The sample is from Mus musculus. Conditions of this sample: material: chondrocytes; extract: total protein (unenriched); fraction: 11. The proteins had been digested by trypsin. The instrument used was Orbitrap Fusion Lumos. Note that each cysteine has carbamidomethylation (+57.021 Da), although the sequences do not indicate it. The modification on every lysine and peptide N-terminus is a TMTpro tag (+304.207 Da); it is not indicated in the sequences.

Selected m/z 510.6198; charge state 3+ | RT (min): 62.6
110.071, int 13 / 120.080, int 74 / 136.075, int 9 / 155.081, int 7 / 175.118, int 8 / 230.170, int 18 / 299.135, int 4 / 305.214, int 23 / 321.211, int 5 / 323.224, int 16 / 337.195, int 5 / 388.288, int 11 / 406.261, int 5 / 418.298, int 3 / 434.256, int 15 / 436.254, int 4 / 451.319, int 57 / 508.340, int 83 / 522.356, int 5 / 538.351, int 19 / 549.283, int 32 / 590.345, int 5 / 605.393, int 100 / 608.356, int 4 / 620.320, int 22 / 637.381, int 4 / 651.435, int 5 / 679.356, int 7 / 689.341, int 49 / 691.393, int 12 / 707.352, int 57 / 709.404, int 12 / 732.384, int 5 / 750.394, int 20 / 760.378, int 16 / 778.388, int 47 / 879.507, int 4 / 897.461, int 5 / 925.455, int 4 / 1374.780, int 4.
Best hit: EDASAFPGK
Match confidence: 99%
Next best: nothing close
Calculated monoisotopic mass: 1528.8383 Da
Error: -0.4 ppm
Protein match: FHF complex subunit HOOK interacting protein 2A (Fhip2a, Q8CDM8)
Position in protein: 346-354
Order not shown by the fragments: none
Labelled peaks: 451.319 is y1; 508.340 is y2; 605.393 is y3; 434.256 is b1; 549.283 is b2; 620.320 is b3; 707.352 is b4; 778.388 is b5; 925.455 is b6; 689.341 is b4-18; 760.378 is b5-18; 406.261 is a1; 679.356 is a4; 750.394 is a5; 897.461 is a6; 155.081 is internal PG; 120.080 is imm F; 305.214 is whole tag